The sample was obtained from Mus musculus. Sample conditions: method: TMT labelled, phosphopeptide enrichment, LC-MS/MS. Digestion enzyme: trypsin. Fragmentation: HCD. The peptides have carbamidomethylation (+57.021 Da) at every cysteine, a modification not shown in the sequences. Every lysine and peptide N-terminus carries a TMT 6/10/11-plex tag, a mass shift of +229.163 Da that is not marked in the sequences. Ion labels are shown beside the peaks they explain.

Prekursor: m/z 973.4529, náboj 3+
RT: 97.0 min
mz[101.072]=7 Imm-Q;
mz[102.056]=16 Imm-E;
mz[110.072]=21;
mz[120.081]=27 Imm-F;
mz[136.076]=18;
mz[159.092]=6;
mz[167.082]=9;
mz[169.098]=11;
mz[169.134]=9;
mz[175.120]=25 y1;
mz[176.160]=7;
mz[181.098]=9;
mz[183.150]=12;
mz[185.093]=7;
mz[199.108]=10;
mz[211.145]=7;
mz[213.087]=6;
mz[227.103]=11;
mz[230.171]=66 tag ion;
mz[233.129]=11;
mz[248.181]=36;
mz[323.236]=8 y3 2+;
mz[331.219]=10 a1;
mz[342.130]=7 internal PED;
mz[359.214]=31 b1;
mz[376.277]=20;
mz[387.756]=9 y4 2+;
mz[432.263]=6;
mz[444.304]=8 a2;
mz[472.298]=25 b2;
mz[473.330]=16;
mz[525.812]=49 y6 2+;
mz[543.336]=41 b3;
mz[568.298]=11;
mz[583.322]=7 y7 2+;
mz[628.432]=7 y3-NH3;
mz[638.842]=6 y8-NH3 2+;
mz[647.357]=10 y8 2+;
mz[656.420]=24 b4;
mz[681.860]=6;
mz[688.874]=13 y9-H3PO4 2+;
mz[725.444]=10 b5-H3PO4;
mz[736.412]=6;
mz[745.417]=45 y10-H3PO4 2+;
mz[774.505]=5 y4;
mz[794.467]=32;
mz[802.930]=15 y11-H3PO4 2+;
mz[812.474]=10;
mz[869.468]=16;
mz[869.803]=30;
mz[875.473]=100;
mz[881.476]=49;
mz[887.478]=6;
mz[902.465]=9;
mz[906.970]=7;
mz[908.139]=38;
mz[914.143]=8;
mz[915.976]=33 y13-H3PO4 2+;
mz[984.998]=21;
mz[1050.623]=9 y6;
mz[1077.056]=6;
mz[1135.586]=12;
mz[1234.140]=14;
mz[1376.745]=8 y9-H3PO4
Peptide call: ELALS(ph)S(ph)PEDLT(ph)QDFEELKR
Chance of being right: 95%
Could also be: none found
Modified residues: phosphorylation on S5, phosphorylation on S6 and phosphorylation on T11
Theoretical neutral mass: 2917.3206 Da
Precursor error: +5.6 ppm
Intensity explained: 46%
Bonds covered: 10 of 18
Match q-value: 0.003
Protein: Microtubule-associated protein 1A (Map1a, Q9QYR6)
Location: 522-540
Taxon: Mus musculus
Measured neutral mass: 2917.337 Da